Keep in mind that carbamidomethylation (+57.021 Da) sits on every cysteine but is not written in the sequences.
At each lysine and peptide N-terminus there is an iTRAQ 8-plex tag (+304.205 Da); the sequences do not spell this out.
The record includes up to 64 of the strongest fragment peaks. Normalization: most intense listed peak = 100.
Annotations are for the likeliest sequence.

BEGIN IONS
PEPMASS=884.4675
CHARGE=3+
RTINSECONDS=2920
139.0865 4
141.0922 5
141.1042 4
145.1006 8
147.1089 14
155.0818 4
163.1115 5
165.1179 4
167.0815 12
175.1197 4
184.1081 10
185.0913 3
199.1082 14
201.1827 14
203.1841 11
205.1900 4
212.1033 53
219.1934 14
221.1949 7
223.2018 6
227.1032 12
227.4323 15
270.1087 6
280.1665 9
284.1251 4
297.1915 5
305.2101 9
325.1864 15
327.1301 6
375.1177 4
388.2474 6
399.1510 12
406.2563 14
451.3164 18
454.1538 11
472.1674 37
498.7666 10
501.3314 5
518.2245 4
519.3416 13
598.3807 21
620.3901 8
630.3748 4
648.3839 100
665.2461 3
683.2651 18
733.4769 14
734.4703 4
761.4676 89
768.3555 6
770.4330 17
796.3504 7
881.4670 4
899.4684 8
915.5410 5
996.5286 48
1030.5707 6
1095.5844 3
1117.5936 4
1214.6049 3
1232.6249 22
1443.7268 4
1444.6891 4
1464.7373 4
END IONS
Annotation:
451.3164,y1
598.3807,y2
770.4330,y4
899.4684,y5
996.5286,y6
498.7666,y6^2
1095.5844,y7
406.2563,b1
519.3416,b2
648.3839,b3
761.4676,b4
915.5410,b6
1030.5707,b7
1117.5936,b8
1232.6249,b9
1443.7268,b11
881.4670,y5-18
501.3314,b2-18
630.3748,b3-18
1214.6049,b9-18
620.3901,a3
733.4769,a4
155.0818,int PG
184.1081,int PN-28
199.1082,int PE-28
212.1033,int PN
227.1032,int PE
270.1087,int PGN(+0.98)
284.1251,int PEG
325.1864,int PNI
327.1301,int DPN
399.1510,int PEGD
472.1674,int PGN(+0.98)SD
305.2101,cleaved tag
Rank 1: TLEIPGN(+0.98)SDPNIVPEGDFK
Certainty: 0.99
Other possibilities: nothing close
Modified residues: deamidation on N7
Chemical formula: C104[13C]14H187N27[15N]2O39
Theoretical neutral mass: 2650.3951 Da
Error: -5.5 ppm
Intensity explained: 73%
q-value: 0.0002
Observed mass: 2650.381 Da

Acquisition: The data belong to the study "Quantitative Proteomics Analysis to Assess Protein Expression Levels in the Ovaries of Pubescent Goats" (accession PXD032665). In terms of species, the sample is from Capra hircus. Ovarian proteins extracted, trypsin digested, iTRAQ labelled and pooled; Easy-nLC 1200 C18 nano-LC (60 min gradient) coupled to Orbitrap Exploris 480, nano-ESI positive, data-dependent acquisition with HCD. Recorded for this sample: strain: Anhui white goat; material: ovary; itraq mix: prepubertal and pubertal ovaries. Proteolytic enzyme: trypsin.